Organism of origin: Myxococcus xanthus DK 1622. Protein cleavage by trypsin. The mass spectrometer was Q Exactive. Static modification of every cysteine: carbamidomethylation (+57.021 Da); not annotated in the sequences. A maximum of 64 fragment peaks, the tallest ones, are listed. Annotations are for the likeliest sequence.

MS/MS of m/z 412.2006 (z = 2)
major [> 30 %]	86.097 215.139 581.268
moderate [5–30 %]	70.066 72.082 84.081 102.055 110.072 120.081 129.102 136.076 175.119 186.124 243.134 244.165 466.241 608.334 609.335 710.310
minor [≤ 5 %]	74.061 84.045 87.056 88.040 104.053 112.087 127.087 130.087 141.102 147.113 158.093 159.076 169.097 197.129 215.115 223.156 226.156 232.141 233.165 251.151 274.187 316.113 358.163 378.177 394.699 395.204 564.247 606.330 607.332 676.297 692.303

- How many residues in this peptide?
  7 residues long.

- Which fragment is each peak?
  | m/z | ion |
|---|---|
| 84.045 | E-H2O immonium |
| 86.097 | L/I immonium |
| 88.040 | D immonium |
| 102.055 | E immonium |
| 112.087 | R-NH3 immonium |
| 136.076 | Y immonium |
| 158.093 | y1-NH3 |
| 175.119 | y1 |
| 215.115 | y2-NH3 |
| 215.139 | a2 |
| 232.141 | y2 |
| 243.134 | b2 |
| 316.113 | EDA internal |
| 358.163 | b3 |
| 378.177 | y3-NH3 |
| 395.204 | y3 |
| 466.241 | y4 |
| 564.247 | y5-NH3 |
| 581.268 | y5 |
| 692.303 | y6-H2O |
| 710.310 | y6 |

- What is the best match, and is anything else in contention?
  1. LEDAYGR (confidence 0.99)

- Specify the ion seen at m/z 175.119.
  The peak at m/z 175.119 comes from y1, that is, the last residue (R), charge 1+.

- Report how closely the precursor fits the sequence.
  Calculated m/z: 412.2009; error: -0.6 ppm.